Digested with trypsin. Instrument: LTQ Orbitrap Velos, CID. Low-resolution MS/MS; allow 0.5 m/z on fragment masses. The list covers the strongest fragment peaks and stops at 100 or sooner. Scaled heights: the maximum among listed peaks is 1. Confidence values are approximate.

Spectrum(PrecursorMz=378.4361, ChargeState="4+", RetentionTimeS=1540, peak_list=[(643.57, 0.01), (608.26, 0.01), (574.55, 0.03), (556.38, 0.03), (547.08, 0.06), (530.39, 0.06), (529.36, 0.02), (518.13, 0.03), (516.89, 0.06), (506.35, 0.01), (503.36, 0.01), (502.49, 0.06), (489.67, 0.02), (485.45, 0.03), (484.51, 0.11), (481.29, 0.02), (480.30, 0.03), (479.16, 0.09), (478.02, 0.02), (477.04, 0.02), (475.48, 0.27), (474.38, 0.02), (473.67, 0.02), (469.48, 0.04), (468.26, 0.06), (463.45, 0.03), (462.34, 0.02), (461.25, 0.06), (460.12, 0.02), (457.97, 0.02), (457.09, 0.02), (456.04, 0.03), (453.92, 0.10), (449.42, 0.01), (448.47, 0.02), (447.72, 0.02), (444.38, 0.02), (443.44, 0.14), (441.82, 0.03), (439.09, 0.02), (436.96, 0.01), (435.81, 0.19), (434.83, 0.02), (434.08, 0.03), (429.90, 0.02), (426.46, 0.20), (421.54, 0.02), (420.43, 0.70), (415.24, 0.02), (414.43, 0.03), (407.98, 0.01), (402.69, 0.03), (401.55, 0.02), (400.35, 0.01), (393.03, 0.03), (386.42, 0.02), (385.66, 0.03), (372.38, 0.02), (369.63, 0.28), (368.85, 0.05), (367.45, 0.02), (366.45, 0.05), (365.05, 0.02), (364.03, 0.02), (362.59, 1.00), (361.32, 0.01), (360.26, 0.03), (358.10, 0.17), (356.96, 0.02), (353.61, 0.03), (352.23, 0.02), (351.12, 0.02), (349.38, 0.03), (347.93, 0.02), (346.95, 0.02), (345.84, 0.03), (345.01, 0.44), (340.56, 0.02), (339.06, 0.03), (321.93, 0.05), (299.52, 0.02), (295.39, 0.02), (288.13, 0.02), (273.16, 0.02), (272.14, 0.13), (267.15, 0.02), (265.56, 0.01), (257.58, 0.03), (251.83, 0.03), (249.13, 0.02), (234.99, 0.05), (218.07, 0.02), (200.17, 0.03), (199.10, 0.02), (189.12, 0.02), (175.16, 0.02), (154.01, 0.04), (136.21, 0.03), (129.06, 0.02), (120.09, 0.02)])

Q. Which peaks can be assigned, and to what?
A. y2 +PR at 272.14 | y7++ at 443.44 | y8+++ +F at 345.01 | y11+++ +M(ox)ED at 475.48 | b2 +SM(ox) at 234.99 | b4 +ED at 479.16 | y10-H2O+++ at 420.43 | y10+++ or b7-H2O++ at 426.46 | F immonium at 120.09 | b4 isotope at 480.30

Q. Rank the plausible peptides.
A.
1. SM(ox)EDFDKLEKPR (0.99)

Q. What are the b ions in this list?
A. b2 and b4.